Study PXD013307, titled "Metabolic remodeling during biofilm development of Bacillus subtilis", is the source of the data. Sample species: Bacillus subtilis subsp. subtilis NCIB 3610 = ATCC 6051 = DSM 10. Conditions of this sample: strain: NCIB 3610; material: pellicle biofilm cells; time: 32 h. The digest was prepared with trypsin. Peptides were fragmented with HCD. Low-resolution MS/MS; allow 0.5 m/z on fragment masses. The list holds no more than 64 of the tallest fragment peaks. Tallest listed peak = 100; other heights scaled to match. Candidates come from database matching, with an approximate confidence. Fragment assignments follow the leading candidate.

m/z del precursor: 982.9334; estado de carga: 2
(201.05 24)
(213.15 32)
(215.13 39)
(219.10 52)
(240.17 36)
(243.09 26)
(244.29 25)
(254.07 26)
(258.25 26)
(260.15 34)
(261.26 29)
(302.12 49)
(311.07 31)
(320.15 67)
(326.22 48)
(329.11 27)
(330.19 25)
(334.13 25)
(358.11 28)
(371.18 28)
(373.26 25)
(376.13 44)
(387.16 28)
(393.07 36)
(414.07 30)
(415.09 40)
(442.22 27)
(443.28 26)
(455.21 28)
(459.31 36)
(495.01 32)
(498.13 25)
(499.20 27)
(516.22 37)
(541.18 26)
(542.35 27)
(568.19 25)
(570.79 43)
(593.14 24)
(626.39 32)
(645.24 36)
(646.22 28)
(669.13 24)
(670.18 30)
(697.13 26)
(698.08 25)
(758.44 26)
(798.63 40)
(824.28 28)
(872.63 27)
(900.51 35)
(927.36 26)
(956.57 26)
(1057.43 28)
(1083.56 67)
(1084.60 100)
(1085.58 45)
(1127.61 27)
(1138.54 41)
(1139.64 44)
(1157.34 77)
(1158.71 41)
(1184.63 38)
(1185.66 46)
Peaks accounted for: y3 393.07, y5 669.13, y7 927.36, y9 1157.34, b2 219.10, b3 320.15, b2-H2O 201.05, b3-H2O 302.12
Interpretation: AFTLEDMTEEEFEAFR
Estimated probability: 99%
Other possibilities: none found
Mods: none
Chemical formula: C87H125N19O31S
Calculated mass: 1963.8510 Da
Precursor error: +0.7 ppm
Intensity explained: 16%
Bonds covered: 6 of 15
Neutral mass: 1963.852 Da
Residues the ladder does not order: A1-F2, L4-M7, T8-E9, F12-E13, A14-R16